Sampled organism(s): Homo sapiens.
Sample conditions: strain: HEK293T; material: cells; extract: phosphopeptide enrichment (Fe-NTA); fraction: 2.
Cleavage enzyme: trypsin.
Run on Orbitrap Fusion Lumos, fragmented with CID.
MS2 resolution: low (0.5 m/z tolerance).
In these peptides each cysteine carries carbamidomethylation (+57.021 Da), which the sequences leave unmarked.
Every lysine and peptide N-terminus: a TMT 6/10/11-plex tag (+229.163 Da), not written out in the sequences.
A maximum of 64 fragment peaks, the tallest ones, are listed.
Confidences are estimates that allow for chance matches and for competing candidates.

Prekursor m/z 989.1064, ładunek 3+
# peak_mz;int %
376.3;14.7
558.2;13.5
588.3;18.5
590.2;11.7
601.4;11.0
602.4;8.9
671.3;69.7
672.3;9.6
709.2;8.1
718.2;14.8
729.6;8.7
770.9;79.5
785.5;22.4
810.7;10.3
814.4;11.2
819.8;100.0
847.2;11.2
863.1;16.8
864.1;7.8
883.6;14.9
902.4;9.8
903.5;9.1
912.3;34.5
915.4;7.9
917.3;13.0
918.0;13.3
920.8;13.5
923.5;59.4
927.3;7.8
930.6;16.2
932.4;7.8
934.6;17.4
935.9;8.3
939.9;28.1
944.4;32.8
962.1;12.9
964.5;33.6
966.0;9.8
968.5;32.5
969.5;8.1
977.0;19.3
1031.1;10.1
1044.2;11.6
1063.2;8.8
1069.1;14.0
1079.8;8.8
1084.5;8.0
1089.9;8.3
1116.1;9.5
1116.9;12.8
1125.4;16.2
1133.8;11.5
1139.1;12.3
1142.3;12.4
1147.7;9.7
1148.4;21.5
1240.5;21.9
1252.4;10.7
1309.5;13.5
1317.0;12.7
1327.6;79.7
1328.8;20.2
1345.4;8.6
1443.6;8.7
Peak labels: b3 = 558.2, y5 = 590.2, b4 = 671.3, b4 isotope = 672.3, y6 = 718.2, y14-H3PO4++ or y13++ = 770.9, b13++ or y14-H2O++ = 810.7, y15-H3PO4++ = 814.4, y14++ = 819.8, y7 = 847.2, y15++ = 863.1, b15++ = 912.3, y16++ = 920.8, a7 = 968.5, b8 or y9-H2O = 1125.4, y20++ = 1148.4, b9 = 1240.5, b20++ = 1252.4, b10-H2O = 1309.5, b21++ = 1317.0, b10 = 1327.6, y11 = 1345.4
Peptide candidates:
* QEAIPDLEDSPPVSDS(ph)EEQQESAR (50%)
* QEAIPDLEDSPPVS(ph)DSEEQQESAR (35%)
Same sequence; the site is what is uncertain.
Measured neutral mass: 2964.297 Da